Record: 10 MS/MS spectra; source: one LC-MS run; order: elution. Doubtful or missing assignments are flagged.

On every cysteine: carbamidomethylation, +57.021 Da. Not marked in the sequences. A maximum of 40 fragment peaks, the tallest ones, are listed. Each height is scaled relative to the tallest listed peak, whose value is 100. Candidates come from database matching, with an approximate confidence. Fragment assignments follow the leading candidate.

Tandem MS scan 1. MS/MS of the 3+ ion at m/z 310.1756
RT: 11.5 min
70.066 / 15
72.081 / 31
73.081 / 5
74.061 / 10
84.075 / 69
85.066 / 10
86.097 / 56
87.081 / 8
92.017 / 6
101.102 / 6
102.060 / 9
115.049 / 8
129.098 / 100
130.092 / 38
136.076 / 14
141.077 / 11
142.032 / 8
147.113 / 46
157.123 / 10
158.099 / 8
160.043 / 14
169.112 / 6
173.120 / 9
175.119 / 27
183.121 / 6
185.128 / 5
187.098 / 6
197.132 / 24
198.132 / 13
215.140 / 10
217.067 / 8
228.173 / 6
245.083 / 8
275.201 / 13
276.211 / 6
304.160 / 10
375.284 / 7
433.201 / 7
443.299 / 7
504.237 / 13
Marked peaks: y1 +K at 147.113 | y1++ at 74.061 | y4 +PAK at 443.299 | P immonium at 70.066 | V immonium at 72.081
ID: ADEVAPAKK
Confidence: medium
Neutral mass: 927.505 Da

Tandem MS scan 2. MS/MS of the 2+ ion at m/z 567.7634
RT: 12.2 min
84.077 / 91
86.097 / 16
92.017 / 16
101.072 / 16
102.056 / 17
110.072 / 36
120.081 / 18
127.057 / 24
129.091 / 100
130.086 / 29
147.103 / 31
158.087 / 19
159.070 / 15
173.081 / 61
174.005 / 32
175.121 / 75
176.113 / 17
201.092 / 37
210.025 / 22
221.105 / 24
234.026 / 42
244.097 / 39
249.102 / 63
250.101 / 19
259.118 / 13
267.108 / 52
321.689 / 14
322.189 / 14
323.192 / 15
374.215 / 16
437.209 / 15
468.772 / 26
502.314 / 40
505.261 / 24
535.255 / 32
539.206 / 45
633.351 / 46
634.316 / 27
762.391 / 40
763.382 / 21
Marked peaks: y4 at 502.314 | y5 +M at 633.351 | y6 +E at 762.391 | b3 +GDA at 244.097 | y1-NH3 at 130.086 | y7-H2O++ at 437.209 | Q immonium at 101.072 | E immonium at 102.056
ID: GDAEEMAQRK
Confidence: fairly high
PTMs: none | Calculated monoisotopic mass: 1133.5135 Da | Mass error: -1.1 ppm | Bond coverage: 4 of 9 | Neutral mass: 1133.512 Da

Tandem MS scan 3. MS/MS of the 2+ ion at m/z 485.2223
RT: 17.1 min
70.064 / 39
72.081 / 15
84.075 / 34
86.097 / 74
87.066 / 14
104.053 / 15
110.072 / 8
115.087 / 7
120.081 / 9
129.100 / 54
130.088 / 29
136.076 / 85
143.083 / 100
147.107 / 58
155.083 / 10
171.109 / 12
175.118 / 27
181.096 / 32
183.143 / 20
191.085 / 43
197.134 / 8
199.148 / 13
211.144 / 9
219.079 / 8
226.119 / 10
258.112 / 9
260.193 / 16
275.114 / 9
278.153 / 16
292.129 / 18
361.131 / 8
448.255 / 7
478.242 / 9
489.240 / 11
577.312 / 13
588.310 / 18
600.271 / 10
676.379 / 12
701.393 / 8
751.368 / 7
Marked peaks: y2 +MK at 278.153 | y4 +GL at 448.255 | y7 +STD at 751.368 | b2 +SM at 219.079 | y1-NH3 at 130.088 | a2 at 191.085 | L/I immonium at 86.097 | M immonium at 104.053
ID: SMSTDGLMK
Confidence: fairly high
PTMs: none | Calculated monoisotopic mass: 968.4307 Da | Mass error: -0.7 ppm | Bond coverage: 3 of 8 | Neutral mass: 968.430 Da

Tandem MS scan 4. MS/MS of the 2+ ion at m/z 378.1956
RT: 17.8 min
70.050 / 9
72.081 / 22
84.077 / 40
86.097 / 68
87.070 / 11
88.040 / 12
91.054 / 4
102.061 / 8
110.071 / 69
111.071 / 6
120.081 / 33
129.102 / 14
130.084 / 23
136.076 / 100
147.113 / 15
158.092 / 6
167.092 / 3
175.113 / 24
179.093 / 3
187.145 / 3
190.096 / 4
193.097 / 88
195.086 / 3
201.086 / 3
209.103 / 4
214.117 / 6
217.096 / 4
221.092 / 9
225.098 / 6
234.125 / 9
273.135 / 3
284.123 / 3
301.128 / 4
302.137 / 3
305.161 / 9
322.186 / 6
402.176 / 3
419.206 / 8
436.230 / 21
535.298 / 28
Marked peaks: y4 at 436.230 | y5 +V at 535.298 | b2 +GY at 221.092 | y1-NH3 at 158.092 | y4-NH3 at 419.206 | a2 at 193.097 | V immonium at 72.081 | F immonium at 120.081 | Y immonium at 136.076
ID: GYVFGGR
Confidence: medium
Neutral mass: 754.377 Da

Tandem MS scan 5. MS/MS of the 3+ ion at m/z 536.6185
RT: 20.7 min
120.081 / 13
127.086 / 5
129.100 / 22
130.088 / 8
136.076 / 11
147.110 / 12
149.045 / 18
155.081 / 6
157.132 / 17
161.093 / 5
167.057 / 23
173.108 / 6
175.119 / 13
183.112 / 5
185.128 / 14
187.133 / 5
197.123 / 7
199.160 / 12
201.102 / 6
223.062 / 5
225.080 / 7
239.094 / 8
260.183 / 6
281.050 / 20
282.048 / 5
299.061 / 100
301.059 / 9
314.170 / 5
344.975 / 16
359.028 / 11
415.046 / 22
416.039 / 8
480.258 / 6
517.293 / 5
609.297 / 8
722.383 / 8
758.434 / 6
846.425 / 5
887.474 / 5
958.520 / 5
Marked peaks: y1 +R at 175.119 | y4 +YAA at 480.258 | y5 +E at 609.297 | y6 +I at 722.383 | a2 at 161.093 | Y immonium at 136.076
ID: TSPTASVNKIEYAAR
Confidence: fairly high
PTMs: none | Calculated monoisotopic mass: 1606.8315 Da | Mass error: +1.4 ppm | Bond coverage: 4 of 14 | Neutral mass: 1606.834 Da

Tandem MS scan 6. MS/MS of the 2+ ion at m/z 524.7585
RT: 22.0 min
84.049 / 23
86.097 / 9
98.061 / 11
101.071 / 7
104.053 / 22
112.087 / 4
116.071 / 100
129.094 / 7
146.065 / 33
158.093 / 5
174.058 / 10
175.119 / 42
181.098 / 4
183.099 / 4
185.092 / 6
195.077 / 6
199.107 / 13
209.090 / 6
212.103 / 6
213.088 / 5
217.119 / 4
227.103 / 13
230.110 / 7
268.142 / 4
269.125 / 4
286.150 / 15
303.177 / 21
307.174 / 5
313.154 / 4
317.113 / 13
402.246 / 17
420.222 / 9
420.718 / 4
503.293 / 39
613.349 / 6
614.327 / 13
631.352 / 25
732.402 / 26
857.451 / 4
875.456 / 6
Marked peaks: y1 +R at 175.119 | y2 +Q at 303.177 | y5 +ATR at 631.352 | y6 +T at 732.402 | b4 at 317.113 | y1-NH3 at 158.093 | y2-NH3 at 286.150 | y5-H2O at 613.349 | y5-NH3 at 614.327 | y5-H2O++ at 307.174 | Q immonium at 101.071 | R-NH3 immonium at 112.087
ID: GDSGTATRQR
Confidence: fairly high
PTMs: none | Calculated monoisotopic mass: 1047.5057 Da | Mass error: -3.1 ppm | Bond coverage: 4 of 9 | Neutral mass: 1047.502 Da

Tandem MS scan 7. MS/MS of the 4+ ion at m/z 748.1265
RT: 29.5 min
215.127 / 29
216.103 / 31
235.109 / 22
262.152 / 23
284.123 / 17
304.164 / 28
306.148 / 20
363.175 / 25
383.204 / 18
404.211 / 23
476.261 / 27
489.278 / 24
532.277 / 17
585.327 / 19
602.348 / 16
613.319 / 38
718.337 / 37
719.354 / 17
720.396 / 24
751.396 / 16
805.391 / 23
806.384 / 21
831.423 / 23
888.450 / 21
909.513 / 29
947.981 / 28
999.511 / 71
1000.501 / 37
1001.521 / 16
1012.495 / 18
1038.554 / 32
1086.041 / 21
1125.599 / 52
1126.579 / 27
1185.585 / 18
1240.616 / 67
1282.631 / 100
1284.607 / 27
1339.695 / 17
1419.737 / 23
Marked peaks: y2 +ER at 304.164 | y4 +VE at 532.277 | y6 +GE at 718.337 | y7 +L at 831.423 | y9 +PA at 999.511 | y11 +GE at 1185.585 | y12 +P at 1282.631 | y18++ at 947.981 | y22-NH3++ at 1126.579 | int PGE at 284.123 | int YAA at 306.148 | int PGHAL at 476.261
ID: LSSQYAAVFGAPGHALHPGEPALGEVEER
Confidence: fairly high
PTMs: none | Calculated monoisotopic mass: 2988.4730 Da | Mass error: +1.3 ppm | Bond coverage: 8 of 28 | Neutral mass: 2988.477 Da

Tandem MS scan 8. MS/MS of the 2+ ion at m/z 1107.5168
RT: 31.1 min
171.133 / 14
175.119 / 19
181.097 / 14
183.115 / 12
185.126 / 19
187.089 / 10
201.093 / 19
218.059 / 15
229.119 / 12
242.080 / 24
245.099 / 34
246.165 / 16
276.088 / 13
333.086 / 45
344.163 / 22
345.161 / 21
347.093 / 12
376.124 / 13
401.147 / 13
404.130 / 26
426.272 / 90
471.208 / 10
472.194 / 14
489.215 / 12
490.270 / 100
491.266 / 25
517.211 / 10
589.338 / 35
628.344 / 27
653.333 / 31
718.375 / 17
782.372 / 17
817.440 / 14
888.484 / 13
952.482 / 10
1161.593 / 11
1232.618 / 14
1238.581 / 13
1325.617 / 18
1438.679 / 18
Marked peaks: y4 at 490.270 | y5 +Y at 653.333 | y6 +E at 782.372 | y8 +AV at 952.482 | b2 +GC at 218.059 | b3 +D at 333.086 | b5 +AL at 517.211 | y4-CH4SO at 426.272 | y5-CH4SO at 589.338 | y6-CH4SO at 718.375 | y7-CH4SO at 817.440 | y8-CH4SO at 888.484 | y10-CH4SO at 1161.593 | a5 at 489.215 | int PM[Oxidation]V at 344.163 | int LAC at 345.161
ID: GCDALNSSLACLAVEYPM[Oxidation]VK
Confidence: fairly high
PTMs: oxidation on M18 | Calculated monoisotopic mass: 2213.0167 Da | Mass error: +1.1 ppm | Bond coverage: 7 of 19 | Neutral mass: 2213.019 Da

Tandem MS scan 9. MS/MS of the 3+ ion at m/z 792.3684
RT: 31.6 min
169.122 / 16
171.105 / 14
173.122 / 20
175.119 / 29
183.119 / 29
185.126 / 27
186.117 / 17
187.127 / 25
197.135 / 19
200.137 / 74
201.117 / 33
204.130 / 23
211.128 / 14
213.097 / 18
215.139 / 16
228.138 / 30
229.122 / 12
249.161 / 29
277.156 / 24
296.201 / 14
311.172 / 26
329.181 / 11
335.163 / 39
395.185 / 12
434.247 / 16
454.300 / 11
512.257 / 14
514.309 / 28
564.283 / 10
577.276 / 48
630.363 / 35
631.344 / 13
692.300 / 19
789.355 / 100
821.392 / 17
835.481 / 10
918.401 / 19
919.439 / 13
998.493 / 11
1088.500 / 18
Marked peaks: y1 +R at 175.119 | y4 +LEC at 577.276 | y5 +D at 692.300 | y6 +P at 789.355 | y6++ at 395.185 | y7 +E at 918.401 | y9 +GL at 1088.500 | b2 +LY at 277.156 | a2 at 249.161
ID: LYVTYFGGDEAAGLEPDLECR
Confidence: fairly high
PTMs: only the fixed ones | Calculated monoisotopic mass: 2374.0787 Da | Mass error: +2.0 ppm | Bond coverage: 7 of 20 | Neutral mass: 2374.083 Da

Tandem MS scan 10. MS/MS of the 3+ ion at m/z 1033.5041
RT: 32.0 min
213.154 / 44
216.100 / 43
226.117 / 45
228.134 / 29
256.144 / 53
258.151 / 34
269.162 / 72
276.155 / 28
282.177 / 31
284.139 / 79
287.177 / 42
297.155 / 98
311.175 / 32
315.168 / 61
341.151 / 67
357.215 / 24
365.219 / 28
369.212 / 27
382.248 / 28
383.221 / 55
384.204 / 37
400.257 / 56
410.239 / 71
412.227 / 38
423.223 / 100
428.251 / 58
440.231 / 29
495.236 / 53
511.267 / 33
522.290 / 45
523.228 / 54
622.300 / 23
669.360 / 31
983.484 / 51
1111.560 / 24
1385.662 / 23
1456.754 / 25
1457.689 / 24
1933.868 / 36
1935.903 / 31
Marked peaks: y2 +EK at 276.155 | y3 +F at 423.223 | y4 +V at 522.290 | y5 +F at 669.360 | y8 +GEQ at 983.484 | y9 +K at 1111.560 | y11 +NC at 1385.662 | y16 at 1933.868 | b3 +AGS at 216.100 | b4 +V at 315.168 | b5 +L at 428.251 | b4-H2O at 297.155 | b5-H2O at 410.239 | a5 at 400.257 | int AGP at 226.117 | int GSVL at 357.215 | int GPWV at 440.231
ID: AGSVLVQAGPWVGYEQANCKGEQFVFEK
Confidence: fairly high
PTMs: only the fixed ones | Calculated monoisotopic mass: 3097.4968 Da | Mass error: -2.0 ppm | Bond coverage: 11 of 27 | Neutral mass: 3097.490 Da

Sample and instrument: Sample species: Mus musculus. The study asks how diabetes changes the retinal proteome and O-glycoproteome in mice. Retinas from streptozotocin-induced diabetic and vehicle-treated control mice were taken 12 weeks after injection and analysed by global GeLC-MS/MS proteomics, with a separate O-glycan enriched workflow. Conditions of this sample: strain: C57BL/6J; material: retina; extract: global proteome (no glycan enrichment). The protease used was trypsin. Mass spectrometer used: LTQ Orbitrap Velos.